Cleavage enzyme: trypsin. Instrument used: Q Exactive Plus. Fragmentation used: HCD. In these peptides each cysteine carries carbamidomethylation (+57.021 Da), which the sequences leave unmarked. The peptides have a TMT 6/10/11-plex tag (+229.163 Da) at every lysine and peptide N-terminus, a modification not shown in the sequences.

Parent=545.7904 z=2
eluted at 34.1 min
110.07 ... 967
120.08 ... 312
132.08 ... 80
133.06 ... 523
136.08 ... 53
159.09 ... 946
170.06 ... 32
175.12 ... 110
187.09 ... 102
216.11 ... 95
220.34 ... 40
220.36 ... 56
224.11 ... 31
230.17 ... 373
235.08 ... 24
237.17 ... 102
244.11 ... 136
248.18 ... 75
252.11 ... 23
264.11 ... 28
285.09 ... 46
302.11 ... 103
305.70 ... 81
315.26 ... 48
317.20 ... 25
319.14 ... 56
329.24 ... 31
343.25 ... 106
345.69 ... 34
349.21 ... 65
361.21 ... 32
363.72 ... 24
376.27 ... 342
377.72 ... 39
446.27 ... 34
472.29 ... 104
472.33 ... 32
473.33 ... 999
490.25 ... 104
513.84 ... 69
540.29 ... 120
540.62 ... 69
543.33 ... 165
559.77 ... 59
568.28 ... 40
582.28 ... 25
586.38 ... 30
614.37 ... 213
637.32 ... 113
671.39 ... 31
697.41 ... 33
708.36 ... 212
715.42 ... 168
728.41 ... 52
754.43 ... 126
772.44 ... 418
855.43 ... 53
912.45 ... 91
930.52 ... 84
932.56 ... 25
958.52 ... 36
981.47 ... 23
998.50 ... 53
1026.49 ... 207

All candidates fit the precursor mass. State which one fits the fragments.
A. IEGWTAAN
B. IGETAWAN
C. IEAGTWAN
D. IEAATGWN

The answer is D.

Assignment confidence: 99%
Ion assignments: 133.06 y1, 319.14 y2, 343.25 b1, 472.29 b2, 543.33 b3, 614.37 b4, 715.42 b5, 772.44 b6, 958.52 b7, 302.11 y2-NH3, 697.41 b5-H2O, 754.43 b6-H2O, 315.26 a1, 586.38 a4, 930.52 a7, 159.09 W immonium, 230.17 tag ion